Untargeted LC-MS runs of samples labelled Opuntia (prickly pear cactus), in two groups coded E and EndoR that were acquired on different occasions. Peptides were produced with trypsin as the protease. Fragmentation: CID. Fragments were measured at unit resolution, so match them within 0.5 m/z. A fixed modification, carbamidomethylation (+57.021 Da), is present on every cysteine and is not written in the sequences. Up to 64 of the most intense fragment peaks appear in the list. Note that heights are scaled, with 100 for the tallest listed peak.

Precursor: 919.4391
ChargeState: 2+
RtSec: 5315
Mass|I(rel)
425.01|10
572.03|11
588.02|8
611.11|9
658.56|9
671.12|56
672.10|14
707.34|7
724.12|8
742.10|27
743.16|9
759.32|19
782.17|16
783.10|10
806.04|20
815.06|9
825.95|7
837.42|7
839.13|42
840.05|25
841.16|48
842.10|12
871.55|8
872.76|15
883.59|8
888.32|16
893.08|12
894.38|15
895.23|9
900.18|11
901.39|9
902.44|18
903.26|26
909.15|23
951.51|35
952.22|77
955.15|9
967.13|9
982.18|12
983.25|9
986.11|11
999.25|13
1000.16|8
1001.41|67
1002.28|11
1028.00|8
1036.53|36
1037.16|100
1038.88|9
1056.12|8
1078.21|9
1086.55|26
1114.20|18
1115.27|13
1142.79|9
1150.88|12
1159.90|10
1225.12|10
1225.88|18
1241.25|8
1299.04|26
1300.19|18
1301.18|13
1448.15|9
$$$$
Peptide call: LNYFWFQGPDTFFR - 0.90
Elemental formula: C92H116N20O21; Calculated mass: 1836.8624 Da; Precursor error: +0.7 ppm; Share of listed intensity explained: 17%; Cleavages seen: 4 of 13; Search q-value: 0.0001; Precursor neutral mass: 1836.864 Da
Ion assignments: {"y6": 782.17, "y7": 839.13, "y8": 967.13, "y9": 1114.20, "b5": 724.12, "b7": 999.25, "b8": 1056.12, "b5-NH3": 707.34, "b7-NH3": 982.18, "y6 isotope": 783.10, "y7 isotope": 840.05, "b7-NH3 isotope": 983.25, "b7 isotope": 1000.16, "y9 isotope": 1115.27}